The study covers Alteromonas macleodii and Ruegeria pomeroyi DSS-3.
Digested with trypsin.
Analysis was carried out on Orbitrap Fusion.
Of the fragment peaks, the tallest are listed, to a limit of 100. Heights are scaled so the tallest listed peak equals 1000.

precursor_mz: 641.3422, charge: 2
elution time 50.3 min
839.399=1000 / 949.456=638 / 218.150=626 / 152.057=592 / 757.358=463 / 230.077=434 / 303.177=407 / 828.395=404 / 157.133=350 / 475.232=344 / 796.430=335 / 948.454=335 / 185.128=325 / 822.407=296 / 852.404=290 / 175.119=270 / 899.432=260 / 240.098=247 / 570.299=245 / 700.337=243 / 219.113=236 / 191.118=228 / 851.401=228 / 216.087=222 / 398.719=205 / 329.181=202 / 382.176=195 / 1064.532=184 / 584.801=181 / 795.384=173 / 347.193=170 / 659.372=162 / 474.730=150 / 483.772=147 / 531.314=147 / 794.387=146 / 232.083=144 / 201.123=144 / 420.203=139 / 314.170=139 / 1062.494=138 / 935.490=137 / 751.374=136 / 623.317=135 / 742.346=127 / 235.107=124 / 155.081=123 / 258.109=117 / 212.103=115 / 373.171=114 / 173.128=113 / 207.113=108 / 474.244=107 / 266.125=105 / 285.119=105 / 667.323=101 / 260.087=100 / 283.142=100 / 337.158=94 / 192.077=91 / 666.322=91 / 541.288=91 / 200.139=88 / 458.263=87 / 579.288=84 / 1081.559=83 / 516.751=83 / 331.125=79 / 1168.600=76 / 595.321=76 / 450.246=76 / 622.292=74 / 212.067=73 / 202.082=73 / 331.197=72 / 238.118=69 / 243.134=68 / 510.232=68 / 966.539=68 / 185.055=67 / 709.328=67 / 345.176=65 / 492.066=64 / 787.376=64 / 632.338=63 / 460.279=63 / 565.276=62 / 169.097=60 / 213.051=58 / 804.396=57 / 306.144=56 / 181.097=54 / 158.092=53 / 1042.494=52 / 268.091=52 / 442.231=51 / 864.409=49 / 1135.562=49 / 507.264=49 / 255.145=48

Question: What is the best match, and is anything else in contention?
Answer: LSDGLHQAIEAK 99%

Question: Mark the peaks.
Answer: 218.150 = y2, 796.430 = y7, 822.407 = b8, 398.719 = y7++, 329.181 = y3-H2O, 1064.532 = b10, 584.801 = y11++, 347.193 = y3, 659.372 = y6, 483.772 = y9++, 531.314 = y5, 201.123 = b2, 314.170 = int. AIE, 935.490 = b9, 751.374 = b7, 623.317 = b6, 373.171 = b4, 173.128 = a2, 260.087 = int. SDG, 541.288 = y10++, 200.139 = y2-H2O, 1081.559 = y10, 1168.600 = y11, 595.321 = a6, 450.246 = int. LHQA, 966.539 = y9, 345.176 = a4, 632.338 = prec-H2O++, 460.279 = y4, 804.396 = b8-H2O, 442.231 = int. QAIE, 1135.562 = b11

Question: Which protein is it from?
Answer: Protein translocase subunit SecA 1 (secA1, Q5LWK0, Ruegeria pomeroyi), residues 339 to 350.